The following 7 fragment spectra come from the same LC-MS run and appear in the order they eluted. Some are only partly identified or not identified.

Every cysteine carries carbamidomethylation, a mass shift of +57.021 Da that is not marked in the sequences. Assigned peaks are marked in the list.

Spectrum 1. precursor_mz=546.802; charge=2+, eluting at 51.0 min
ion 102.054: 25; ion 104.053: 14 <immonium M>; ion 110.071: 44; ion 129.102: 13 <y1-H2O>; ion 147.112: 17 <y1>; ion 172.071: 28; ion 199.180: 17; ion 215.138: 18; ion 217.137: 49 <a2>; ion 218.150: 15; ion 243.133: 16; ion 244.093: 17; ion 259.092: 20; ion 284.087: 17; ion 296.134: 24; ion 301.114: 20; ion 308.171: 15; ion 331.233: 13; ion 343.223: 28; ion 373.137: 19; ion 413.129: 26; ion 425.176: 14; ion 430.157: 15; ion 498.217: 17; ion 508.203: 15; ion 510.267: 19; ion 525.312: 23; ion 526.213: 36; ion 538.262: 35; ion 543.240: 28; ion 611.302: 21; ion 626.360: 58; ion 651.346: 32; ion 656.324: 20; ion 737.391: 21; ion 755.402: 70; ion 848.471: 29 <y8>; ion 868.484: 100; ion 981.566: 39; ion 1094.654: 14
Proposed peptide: MITVSDVSLK, 0.60
Likely also present: IGNEELILETGHLAK (3+), giving y2 at 218.150, y3 at 331.233, y5 at 525.312, b5 at 543.240, y6 at 626.360, b6 at 656.324, y7 at 755.402, y8 at 868.484, y9 at 981.566, y10 at 1094.654

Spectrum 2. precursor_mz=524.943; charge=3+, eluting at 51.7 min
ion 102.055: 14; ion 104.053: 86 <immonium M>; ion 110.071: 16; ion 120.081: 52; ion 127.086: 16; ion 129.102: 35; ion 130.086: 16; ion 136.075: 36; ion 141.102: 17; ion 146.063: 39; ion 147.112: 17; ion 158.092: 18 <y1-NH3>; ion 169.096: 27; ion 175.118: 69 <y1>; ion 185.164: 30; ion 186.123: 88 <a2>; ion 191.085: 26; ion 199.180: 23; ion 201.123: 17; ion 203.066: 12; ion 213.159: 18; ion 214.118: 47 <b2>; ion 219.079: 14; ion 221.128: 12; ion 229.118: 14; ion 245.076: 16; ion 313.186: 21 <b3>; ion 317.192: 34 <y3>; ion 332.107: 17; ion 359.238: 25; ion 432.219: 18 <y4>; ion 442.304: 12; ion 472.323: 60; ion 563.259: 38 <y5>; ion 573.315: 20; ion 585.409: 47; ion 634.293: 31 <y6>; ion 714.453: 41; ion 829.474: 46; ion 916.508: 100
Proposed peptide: NVVILGAGNTAMDAAR, 0.90
Matched intensity: 35% | Residues whose order the peaks leave open: N1-V2, I4-T10
Likely also present: MSDEIIALR (2+), giving b2 at 219.079, y3 at 359.238, y4 at 472.323, y5 at 585.409, y6 at 714.453, y7 at 829.474, y8 at 916.508

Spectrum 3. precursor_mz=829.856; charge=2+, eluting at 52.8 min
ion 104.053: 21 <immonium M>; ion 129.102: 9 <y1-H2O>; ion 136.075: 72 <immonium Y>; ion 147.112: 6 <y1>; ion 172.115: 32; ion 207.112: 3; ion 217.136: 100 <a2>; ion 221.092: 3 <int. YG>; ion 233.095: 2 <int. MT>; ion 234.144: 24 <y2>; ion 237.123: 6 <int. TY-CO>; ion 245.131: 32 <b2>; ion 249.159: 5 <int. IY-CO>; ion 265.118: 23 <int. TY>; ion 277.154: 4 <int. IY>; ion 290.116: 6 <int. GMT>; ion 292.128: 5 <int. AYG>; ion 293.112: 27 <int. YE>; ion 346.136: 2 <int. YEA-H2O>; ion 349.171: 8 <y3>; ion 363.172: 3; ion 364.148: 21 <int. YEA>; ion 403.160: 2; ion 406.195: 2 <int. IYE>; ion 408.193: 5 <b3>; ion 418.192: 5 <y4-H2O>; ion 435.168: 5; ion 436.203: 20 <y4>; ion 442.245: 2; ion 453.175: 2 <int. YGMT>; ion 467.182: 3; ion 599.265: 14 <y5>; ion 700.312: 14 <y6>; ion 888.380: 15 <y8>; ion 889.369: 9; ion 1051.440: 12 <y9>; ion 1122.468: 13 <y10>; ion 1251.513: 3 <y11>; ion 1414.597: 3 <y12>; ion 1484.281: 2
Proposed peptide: MIYEAYGMTYSDSK, 0.99
Matched intensity: 89% | Residues whose order the peaks leave open: M1-I2, G7-M8

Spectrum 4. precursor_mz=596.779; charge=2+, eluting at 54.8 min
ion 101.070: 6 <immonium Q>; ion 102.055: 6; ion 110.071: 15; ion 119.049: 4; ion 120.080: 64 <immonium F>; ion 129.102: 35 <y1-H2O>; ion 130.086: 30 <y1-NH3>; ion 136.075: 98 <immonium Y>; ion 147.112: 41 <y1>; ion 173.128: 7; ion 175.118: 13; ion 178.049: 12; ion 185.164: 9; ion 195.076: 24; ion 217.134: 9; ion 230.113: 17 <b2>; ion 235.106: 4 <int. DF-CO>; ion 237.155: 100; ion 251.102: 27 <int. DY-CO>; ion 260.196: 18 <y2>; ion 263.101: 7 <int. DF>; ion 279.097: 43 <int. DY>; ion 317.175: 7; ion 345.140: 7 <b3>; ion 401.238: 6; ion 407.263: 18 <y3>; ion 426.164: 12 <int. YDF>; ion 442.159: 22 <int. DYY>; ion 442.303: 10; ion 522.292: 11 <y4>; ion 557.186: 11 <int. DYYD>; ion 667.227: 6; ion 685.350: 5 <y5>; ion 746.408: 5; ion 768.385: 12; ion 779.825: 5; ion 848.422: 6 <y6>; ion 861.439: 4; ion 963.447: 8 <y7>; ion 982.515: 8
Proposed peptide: TQDYYDFIK, 0.99
Matched intensity: 65% | Residues whose order the peaks leave open: T1-Q2

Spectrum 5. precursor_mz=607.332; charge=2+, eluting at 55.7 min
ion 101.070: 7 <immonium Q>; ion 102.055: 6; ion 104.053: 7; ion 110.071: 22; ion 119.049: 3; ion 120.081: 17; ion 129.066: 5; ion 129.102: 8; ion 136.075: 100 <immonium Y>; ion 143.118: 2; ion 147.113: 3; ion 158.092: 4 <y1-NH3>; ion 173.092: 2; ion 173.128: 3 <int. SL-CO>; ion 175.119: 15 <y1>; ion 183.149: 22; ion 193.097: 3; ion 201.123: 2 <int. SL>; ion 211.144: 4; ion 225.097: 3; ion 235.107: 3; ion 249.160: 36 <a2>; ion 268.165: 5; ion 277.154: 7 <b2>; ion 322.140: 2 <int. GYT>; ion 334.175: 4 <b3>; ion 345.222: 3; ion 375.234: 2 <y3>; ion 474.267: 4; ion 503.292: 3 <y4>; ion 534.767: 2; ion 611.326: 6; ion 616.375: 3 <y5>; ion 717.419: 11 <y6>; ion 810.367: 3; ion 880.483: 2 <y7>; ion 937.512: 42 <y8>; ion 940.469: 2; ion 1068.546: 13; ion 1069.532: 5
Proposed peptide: YLGYTLQSLR, 0.99
Matched intensity: 61% | Residues whose order the peaks leave open: Y1-L2, S8-L9
Likely also present: HSDNKIDFQEYM(ox)VMPIGAESIHEAVR (5+), giving b2 at 225.097, y3 at 345.222, y4 at 474.267, y5 at 611.326, b7 at 810.367, y10 at 1068.546

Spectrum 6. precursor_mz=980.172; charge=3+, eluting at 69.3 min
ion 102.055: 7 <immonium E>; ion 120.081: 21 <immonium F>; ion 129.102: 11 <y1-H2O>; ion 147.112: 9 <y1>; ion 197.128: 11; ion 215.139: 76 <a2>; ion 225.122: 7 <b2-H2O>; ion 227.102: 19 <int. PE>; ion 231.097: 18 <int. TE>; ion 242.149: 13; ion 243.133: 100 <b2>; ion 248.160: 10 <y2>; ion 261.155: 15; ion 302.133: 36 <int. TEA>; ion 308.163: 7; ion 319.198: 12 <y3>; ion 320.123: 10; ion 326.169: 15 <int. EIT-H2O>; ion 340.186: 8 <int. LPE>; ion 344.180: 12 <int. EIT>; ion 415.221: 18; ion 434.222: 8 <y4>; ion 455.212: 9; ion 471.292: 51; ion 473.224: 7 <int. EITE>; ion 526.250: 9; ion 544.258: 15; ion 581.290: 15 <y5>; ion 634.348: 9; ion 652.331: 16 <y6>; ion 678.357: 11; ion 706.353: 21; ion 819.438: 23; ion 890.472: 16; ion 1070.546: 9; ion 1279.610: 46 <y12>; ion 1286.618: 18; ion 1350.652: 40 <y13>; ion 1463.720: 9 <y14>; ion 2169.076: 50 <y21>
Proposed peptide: IEITEALPELTAGHIAPESSNIAFDATK, 0.80; else IETIEALPELTAGHIAPESSNIAFDATK, 0.10

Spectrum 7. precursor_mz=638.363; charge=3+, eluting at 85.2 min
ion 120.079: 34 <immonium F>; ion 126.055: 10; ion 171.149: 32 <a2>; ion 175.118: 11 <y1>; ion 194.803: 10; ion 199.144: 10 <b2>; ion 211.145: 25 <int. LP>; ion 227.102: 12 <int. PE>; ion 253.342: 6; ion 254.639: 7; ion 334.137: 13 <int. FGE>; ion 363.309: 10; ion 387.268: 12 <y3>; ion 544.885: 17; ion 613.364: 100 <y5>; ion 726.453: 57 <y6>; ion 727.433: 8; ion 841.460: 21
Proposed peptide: VVFGEIQSVLDLPELVR, 0.90
Matched intensity: 78% | Residues whose order the peaks leave open: F3-D11, P13-E14, L15-V16

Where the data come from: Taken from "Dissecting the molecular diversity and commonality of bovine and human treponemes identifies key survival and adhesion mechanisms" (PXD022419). Conditions of this sample: material: cell pellet. Digest: trypsin. The mass spectrometer used for acquisition was Q Exactive.